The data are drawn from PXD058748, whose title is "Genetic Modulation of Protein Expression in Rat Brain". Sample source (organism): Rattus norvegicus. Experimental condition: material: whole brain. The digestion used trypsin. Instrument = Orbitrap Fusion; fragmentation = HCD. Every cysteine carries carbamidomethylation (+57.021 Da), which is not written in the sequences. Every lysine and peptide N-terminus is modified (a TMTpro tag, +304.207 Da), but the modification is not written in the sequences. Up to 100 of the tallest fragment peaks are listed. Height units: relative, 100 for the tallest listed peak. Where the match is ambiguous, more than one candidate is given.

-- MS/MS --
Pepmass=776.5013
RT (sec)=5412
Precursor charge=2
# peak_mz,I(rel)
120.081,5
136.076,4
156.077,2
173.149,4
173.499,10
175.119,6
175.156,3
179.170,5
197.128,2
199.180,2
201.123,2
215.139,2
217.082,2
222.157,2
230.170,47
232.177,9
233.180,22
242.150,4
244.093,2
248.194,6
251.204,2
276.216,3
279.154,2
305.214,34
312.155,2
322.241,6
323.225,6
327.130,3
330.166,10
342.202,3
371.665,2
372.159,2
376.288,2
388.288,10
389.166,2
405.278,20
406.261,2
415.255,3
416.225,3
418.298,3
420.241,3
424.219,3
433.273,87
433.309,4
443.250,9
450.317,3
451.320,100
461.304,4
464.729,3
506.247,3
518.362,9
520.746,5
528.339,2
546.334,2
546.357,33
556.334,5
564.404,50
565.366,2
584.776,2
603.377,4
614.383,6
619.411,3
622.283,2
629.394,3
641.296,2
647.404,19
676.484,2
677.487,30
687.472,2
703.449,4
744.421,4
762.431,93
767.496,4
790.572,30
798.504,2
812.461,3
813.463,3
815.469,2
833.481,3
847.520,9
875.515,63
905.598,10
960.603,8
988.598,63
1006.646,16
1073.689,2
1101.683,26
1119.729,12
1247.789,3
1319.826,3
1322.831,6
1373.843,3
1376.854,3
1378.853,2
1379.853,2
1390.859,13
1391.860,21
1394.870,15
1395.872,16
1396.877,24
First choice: QISEIIIK - likely, 80%; or QISELLLK - long shot, 15%
Peaks accounted for, taking the likeliest candidate: {"internal IS": 201.123, "internal SE": 217.082, "tag ion": 305.214, "internal ISE-H2O": 312.155, "internal ISE": 330.166, "a1": 405.278, "b1": 433.273, "y1-H2O": 433.309, "internal ISEI": 443.250, "y1": 451.320, "a2": 518.362, "b2": 546.357, "y2": 564.404, "y3": 677.487, "b4-H2O": 744.421, "b4": 762.431, "parent-H2O++": 767.496, "y4": 790.572, "a5": 847.520, "b5": 875.515, "a6": 960.603, "b6": 988.598, "y6": 1006.646, "a7": 1073.689, "b7": 1101.683, "y7": 1119.729}